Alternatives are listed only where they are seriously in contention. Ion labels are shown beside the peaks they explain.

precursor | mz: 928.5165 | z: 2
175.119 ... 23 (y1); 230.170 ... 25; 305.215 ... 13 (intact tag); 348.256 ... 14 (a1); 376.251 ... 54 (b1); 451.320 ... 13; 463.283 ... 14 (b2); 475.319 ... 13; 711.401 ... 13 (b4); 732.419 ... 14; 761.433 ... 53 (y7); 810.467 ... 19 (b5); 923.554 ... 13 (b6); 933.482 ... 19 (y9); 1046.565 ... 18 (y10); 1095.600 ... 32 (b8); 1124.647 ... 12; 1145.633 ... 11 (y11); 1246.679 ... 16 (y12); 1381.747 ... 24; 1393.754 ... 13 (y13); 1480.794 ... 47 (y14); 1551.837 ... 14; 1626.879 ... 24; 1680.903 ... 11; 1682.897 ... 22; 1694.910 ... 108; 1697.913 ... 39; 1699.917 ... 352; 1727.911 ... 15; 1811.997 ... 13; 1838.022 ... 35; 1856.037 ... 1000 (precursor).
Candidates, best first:
#1 (tmtpro)-ASFTVLGDILGTAMR	0.99
PTMs: a TMTpro tag on the N-terminus | Chemical formula: C76[13C]7H139N19[15N]2O24S | Calculated mass: 1855.0198 Da | Error: -0.7 ppm | Cleavages seen: 8 of 14 | Protein match: Ovostatin-like isoform X1 (LOC103050633, A0A9F3QRM0) | Protein positions: 927-941 | Species: Python bivittatus | Precursor neutral mass: 1855.018 Da | Order not shown by the fragments: G7-D8, I9-M14

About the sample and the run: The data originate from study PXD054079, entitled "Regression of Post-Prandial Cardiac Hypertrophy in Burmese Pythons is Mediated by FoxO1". organism=Python bivittatus. The protein sample was treated with trypsin for digestion. The instrument in this experiment was Q Exactive HF-X. Processing: isotope clusters collapsed and converted to charge 1; other peaks left as measured.